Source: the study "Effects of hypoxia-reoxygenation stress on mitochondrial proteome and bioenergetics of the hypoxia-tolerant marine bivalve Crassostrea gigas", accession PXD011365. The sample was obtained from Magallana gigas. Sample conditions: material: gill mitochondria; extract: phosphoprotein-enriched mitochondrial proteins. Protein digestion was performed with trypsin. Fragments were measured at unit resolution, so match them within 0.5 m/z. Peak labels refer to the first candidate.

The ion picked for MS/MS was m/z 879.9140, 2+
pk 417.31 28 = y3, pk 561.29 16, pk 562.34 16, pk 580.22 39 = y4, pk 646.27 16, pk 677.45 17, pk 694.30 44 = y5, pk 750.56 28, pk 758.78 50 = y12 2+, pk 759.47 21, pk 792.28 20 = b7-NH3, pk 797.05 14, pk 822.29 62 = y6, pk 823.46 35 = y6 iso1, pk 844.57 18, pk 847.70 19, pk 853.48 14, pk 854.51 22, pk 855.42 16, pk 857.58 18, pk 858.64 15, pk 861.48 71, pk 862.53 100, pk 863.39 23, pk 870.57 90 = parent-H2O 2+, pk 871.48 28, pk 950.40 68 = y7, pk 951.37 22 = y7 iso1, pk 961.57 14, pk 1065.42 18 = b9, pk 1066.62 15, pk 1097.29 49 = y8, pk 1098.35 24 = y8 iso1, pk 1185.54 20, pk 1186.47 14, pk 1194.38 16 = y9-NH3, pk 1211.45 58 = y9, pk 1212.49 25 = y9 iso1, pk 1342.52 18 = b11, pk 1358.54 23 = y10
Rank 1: IESAFNFQQNYQNR 99%
PTMs: none | Molecular formula: C77H111N23O25 | Explained intensity: 56% | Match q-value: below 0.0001 | Taxon: Magallana gigas | Observed mass: 1757.813 Da